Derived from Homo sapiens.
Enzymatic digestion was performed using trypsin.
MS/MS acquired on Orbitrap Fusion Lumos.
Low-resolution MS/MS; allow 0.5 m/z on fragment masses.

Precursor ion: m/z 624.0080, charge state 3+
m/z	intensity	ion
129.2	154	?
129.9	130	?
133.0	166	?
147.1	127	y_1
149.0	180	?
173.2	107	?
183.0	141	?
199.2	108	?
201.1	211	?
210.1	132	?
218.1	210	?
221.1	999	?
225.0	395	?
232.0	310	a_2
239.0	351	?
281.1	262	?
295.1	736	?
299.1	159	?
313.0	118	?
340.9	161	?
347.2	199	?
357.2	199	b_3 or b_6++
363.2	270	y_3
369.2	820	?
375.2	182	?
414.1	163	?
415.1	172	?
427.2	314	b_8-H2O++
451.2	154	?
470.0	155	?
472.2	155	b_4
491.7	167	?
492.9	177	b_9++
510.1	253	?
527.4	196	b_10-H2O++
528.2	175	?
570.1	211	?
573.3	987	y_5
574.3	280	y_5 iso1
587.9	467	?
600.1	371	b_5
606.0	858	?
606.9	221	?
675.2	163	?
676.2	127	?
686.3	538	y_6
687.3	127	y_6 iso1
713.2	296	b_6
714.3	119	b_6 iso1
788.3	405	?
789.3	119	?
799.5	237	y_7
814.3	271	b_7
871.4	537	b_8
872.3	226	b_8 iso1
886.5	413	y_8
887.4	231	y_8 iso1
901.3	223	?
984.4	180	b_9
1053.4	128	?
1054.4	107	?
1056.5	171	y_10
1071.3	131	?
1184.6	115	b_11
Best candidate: CRPDQLTGLSLLPLSEK
Match probability: 99%
Modified residues: none
Formula: C81H140N22O26S
Calculated mass: 1869.0030 Da
Precursor error: -0.4 ppm
Share of listed intensity explained: 40%
Bond coverage: 11 of 16
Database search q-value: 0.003
Protein: Plectin (PLEC, Q15149)